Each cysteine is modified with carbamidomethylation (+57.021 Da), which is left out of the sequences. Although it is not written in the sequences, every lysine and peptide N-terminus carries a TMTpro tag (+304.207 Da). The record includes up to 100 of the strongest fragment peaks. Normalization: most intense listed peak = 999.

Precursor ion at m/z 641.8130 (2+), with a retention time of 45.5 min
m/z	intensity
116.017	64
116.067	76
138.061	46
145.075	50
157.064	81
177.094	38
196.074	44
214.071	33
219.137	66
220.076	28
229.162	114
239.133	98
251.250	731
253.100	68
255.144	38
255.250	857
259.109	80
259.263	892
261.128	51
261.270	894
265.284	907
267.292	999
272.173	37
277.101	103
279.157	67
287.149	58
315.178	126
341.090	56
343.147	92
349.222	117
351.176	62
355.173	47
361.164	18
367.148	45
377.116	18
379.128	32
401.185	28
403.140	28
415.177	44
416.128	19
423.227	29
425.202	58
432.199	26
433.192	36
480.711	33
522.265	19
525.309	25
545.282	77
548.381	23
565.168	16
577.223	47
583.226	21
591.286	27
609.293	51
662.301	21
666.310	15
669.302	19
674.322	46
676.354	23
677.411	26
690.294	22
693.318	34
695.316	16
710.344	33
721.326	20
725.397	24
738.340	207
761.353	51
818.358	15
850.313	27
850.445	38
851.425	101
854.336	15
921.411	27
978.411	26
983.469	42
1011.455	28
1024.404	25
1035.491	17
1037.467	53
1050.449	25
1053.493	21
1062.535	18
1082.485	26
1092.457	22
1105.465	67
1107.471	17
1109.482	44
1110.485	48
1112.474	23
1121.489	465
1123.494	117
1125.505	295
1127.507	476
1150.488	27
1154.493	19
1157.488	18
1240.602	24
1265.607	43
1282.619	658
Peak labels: y2 = 272.173, y3 = 432.199, y4 = 545.282, y5 = 674.322, y6 = 761.353, b2 = 522.265, b3 = 609.293, b4 = 738.340, b5 = 851.425, b6 = 1011.455, y2-NH3 = 255.144, y3-NH3 = 415.177, b3-H2O = 591.286, a4 = 710.344, p = 1282.619
Ranking:
#1 GCSEICPR: highly likely, 90%
Mods: only the fixed ones; Molecular formula: C45[13C]7H88N14[15N]2O17S2; Monoisotopic mass: 1281.6130 Da; Share of listed intensity explained: 13%; Bonds covered: 5 of 7; Measured neutral mass: 1281.611 Da

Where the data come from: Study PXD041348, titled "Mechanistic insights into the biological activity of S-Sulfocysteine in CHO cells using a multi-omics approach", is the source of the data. Biological source: Cricetulus griseus. The sample: run type: fraction series; strain: CHO-K1 GS; material: cells; extract: tryptic peptides, high pH reversed-phase fraction; fraction: fraction 2. Proteolysis: trypsin. Acquisition was done on timsTOF Pro.